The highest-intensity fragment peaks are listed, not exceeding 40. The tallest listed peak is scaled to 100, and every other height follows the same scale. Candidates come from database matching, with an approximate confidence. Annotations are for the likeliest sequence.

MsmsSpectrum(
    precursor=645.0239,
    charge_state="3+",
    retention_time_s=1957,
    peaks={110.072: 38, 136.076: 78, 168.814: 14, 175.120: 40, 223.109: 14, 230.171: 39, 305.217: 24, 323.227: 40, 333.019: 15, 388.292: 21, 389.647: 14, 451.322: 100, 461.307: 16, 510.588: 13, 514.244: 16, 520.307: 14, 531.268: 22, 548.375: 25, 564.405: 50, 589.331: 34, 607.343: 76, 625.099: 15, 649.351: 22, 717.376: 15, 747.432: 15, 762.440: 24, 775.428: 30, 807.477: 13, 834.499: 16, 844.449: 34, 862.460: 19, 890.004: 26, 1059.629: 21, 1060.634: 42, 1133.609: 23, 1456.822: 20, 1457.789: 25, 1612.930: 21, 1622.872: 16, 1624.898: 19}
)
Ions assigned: 451.322 (y(1)+); 564.405 (y(2)+); 520.307 (b(2)+); 607.343 (b(3)+); 775.428 (b(5)+); 862.460 (b(6)+); 589.331 (b(3)-H2O+); 844.449 (b(6)-H2O+); 747.432 (a(5)+); 136.076 (Imm-Y); 305.217 (cleaved tag)
Peptide matches:
1) [TMTpro]-QSSPASYTNELK[TMTpro]: near certain
Modifications: a TMTpro tag on the N-terminus and a TMTpro tag on K12
Calculated mass: 1932.0450 Da
Intensity explained: 42%
Bonds covered: 6 of 11
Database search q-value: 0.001
Protein match: LIM domain and actin-binding protein 1 (Lima1, Q9ERG0)
Residues: 281-292
Species: Mus musculus
Order taken from the database: Q1-S2, P4-A5, Y7-E10

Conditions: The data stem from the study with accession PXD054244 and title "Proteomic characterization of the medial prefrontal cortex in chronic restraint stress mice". The sample was obtained from Mus musculus. Conditions of this sample: material: medial prefrontal cortex. The sample was digested using trypsin. Instrument: Orbitrap Fusion Lumos.